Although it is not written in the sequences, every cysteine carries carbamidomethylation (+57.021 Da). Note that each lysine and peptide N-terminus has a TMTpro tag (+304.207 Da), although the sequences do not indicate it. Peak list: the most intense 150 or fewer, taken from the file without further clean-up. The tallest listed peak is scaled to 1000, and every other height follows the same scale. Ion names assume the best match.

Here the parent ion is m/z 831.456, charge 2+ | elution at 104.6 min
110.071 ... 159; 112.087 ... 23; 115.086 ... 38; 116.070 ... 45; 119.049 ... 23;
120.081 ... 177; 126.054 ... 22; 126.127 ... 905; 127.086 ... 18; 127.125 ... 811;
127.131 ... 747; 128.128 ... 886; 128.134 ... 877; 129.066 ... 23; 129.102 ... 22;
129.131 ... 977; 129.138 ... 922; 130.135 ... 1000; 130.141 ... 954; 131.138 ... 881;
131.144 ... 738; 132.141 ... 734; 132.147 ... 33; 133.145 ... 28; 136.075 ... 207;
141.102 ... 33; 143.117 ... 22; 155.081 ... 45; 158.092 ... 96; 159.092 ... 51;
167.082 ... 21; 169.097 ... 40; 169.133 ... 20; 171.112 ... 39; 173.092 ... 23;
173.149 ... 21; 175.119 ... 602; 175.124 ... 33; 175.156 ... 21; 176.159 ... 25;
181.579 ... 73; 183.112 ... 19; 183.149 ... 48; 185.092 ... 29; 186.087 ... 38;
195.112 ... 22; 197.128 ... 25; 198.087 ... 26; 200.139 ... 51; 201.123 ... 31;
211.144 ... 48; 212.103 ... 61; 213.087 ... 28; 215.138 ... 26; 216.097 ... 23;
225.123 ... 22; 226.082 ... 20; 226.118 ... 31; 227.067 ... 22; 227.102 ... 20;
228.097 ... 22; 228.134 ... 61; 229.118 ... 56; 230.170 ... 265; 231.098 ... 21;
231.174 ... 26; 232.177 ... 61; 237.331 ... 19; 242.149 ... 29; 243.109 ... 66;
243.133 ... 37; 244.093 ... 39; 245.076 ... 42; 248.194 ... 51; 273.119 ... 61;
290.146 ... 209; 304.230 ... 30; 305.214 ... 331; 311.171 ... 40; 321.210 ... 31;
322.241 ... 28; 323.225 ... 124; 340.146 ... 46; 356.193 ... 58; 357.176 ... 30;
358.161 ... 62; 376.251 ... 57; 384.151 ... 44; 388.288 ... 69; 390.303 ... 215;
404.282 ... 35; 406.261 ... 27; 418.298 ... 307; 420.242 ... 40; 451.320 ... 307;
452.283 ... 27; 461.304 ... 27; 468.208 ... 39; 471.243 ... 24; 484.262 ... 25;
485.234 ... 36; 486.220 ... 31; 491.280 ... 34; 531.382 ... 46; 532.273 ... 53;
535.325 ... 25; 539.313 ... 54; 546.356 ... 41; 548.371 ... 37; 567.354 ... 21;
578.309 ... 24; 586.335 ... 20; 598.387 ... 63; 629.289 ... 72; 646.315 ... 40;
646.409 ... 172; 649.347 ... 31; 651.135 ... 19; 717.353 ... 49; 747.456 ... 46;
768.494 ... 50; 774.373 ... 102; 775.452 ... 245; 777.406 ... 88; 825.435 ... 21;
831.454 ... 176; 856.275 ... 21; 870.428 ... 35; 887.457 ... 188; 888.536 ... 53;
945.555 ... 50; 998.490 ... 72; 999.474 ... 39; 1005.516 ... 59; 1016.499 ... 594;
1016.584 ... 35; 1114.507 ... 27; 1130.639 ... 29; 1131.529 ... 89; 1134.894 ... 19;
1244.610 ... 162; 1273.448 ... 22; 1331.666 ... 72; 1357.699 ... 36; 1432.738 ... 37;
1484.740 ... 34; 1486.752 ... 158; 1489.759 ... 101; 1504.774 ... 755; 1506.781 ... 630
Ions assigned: y1 175.119, y2 290.146, y4 532.273, y5 646.315, y6 717.353, y7 774.373, y8 887.457, y9 1016.499, y10 1131.529, y11 1244.610, b1 418.298, b2 531.382, b3 646.409, b4 775.452, b5 888.536, b6 945.555, b7 1016.584, b8 1130.639, y1-NH3 158.092, y2-NH3 273.119, y5-NH3 629.289, y8-NH3 870.428, y9-H2O 998.490, y9-NH3 999.474, y10-NH3 1114.507, a1 390.303, a4 747.456, prec 2+ 831.454, internal-IGA 242.149, internal-GAN 243.109, internal-IGAN 356.193, internal-NIE 357.176, internal-LDE 358.161, internal-LDEI 471.243, immonium R-NH3 112.087, whole tag 305.214, tag reporter 126.127, tag reporter 127.125, tag reporter 127.131, tag reporter 128.128, tag reporter 128.134, tag reporter 129.131, tag reporter 129.138, tag reporter 130.135, tag reporter 130.141, tag reporter 131.138, tag reporter 131.144, tag reporter 132.141, tag reporter 132.147, tag reporter 133.145
Best hit: ILDEIGANIEDR, probability 0.99
Modified residues: only the fixed ones; Calculated mass: 1660.8957 Da; Protein: Pyrroline-5-carboxylate reductase 1, mitochondrial (Pycr1, Q922W5); Precursor neutral mass: 1660.897 Da

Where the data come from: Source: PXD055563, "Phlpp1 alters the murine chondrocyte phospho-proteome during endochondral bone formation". Source organism: Mus musculus. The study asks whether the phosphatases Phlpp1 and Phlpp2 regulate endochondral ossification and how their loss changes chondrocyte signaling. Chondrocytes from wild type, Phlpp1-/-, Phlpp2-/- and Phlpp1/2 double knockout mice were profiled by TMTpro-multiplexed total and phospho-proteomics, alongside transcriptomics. Conditions of this sample: material: chondrocytes; extract: total protein (unenriched); fraction: 09. The protein sample was treated with trypsin for digestion. Source instrument: Orbitrap Fusion Lumos.